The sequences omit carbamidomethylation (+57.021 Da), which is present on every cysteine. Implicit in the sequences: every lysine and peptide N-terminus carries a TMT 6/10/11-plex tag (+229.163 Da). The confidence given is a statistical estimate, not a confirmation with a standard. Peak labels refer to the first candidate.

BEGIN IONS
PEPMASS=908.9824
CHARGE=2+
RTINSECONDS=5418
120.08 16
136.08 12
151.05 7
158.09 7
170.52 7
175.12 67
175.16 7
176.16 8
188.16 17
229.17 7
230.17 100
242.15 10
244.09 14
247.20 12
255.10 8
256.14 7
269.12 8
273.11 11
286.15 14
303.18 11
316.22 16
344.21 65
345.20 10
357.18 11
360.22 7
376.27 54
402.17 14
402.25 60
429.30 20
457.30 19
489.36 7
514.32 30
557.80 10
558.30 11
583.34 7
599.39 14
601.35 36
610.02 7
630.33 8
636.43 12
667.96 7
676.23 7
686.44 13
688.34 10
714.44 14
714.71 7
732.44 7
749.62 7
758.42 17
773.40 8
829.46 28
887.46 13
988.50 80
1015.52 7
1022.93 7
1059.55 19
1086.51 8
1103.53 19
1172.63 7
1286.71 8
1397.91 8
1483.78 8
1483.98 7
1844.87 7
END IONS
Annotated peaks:
  230.17 tag ion
  988.50 y8
  175.12 y1
  344.21 b1
  402.25 y3
  601.35 b4
  514.32 b3
  829.46 b6
  429.30 a2
  1059.55 b8
  1103.53 y9
  457.30 b2
  758.42 y6
  316.22 a1
  244.09 internal QD
  286.15 y2-NH3
  714.44 b5
  686.44 a5
  887.46 y7
  357.18 internal LQD
  303.18 y2
  242.15 internal LQ
  1086.51 y9-NH3
  1172.63 b9
  158.09 y1-NH3
  583.34 b4-H2O
Sequence: NLGSIN[Deamidated]TELQDVQR
Confidence: high, 99%
Lower-ranked matches: none close
Formula: C73[13C]4H130N21[15N]O28
Intensity explained: 65%
Backbone bonds with an ion: 12 of 13
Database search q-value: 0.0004
Organism: Homo sapiens
Neutral mass: 1815.950 Da

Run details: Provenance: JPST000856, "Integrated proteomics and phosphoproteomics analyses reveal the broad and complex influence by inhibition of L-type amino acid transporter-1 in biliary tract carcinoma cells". Sample origin: Homo sapiens. The protease used was trypsin. For these measurements the instrument was Q Exactive.